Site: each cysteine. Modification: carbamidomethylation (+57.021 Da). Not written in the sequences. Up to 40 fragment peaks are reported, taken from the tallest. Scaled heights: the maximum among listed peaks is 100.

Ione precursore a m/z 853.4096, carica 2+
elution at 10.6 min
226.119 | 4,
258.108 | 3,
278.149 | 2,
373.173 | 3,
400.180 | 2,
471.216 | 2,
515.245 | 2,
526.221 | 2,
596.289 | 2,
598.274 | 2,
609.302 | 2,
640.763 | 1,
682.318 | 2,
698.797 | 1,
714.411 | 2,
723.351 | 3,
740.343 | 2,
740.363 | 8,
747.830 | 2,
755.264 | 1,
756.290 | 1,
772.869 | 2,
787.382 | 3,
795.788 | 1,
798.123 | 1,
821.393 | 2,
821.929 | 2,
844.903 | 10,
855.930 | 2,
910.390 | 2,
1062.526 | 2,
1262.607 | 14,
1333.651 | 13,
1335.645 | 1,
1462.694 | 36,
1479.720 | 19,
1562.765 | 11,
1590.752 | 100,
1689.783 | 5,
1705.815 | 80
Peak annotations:
  226.119 y2-H2O
  258.108 internal EQ
  373.173 y3
  400.180 internal AAEQ
  515.245 y5
  596.289 b10++
  756.290 y7-NH3
  787.382 b14-NH3++
  844.903 prec-NH3++
  910.390 y8
  1062.526 b9
  1262.607 b11
  1333.651 b12
  1462.694 b13
  1562.765 a14
  1590.752 b14
  1705.815 prec
Potential peptides: {"VIVHM(+15.99)LSHEEAAEQP": "secure, 99%"}
Calculated mass: 1704.8141 Da | Precursor error: -5.6 ppm | Intensity explained: 81% | Backbone bonds with an ion: 7 of 14 | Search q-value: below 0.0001 | Source protein: KH domain protein (Amuc_1820, B2UN27) | Observed mass: 1704.805 Da | Order taken from the database: V1-S7, H8-E9

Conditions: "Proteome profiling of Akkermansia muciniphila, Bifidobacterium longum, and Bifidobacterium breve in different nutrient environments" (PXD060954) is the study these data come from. The specimen is from Akkermansia muciniphila ATCC BAA-835. Recorded for this sample: strain: ATCC BAA-835; treatment: monoculture; medium: BHI base medium; material: cell pellet; time: 24 h. The proteins underwent trypsin digestion. Measurements were performed with timsTOF Pro as the instrument.